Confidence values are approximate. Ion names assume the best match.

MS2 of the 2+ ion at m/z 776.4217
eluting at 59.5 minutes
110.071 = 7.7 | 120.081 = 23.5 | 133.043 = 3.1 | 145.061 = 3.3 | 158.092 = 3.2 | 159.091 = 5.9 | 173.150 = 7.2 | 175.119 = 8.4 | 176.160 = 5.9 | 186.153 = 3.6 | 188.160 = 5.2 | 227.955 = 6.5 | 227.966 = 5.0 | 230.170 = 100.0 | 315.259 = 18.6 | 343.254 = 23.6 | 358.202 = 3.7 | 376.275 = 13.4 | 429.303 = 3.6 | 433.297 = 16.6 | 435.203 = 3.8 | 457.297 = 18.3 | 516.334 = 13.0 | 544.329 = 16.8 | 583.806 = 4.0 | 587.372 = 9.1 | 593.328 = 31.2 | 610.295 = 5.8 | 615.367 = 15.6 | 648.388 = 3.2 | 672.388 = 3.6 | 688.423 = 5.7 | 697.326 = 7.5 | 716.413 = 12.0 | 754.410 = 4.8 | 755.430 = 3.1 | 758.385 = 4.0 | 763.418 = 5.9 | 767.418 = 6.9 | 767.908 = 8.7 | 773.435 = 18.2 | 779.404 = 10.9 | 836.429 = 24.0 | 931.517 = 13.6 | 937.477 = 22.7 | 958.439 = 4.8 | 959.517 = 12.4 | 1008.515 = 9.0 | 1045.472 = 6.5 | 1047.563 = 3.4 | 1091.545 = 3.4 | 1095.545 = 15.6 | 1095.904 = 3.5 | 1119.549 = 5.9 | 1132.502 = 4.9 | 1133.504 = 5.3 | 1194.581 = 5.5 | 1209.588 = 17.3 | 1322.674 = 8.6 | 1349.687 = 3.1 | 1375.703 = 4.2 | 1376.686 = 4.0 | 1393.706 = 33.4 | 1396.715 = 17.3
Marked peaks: 376.28 = y1; 433.30 = y2; 593.33 = y3; 779.40 = y4; 836.43 = y5; 937.48 = y6; 1008.52 = y7; 1095.55 = y8; 1209.59 = y9; 343.25 = b1; 457.30 = b2; 544.33 = b3; 615.37 = b4; 716.41 = b5; 773.44 = b6; 959.52 = b7; 1119.55 = b8; 755.43 = b6-H2O; 315.26 = a1; 429.30 = a2; 516.33 = a3; 587.37 = a4; 688.42 = a5; 931.52 = a7; 1091.55 = a8; 767.42 = precursor-H2O++; 767.91 = precursor-NH3++; 133.04 = imm(C(cam)); 159.09 = imm(W); 230.17 = cleaved tag
Possible sequences:
* (tmt)-LNSATGWC(cam)GK(tmt) (confidence 99%)
PTMs: a TMT 6/10/11-plex tag on the N-terminus, carbamidomethylation on C8 and a TMT 6/10/11-plex tag on K10
Precursor mass error: +0.5 ppm
Matched intensity: 67%
Bond coverage: 9 of 9
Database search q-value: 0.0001
From protein: Uninflatable, isoform C (uif, E1JHA6)
Residues: 1332-1341
Measured neutral mass: 1550.829 Da

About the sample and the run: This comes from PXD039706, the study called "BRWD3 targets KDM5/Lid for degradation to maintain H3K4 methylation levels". The origin of the sample is Drosophila melanogaster. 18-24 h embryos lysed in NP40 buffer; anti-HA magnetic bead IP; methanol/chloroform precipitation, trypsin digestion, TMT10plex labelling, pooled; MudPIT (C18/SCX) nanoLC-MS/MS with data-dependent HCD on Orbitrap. Conditions of this sample: material: embryos; time: 18-24 h after egg laying; extract: anti-HA immunoprecipitation; mixed conditions: BRWD3-HA IP and Oregon-R control IP, 3 replicates each. The protease used was trypsin. Measured on Orbitrap Fusion (HCD).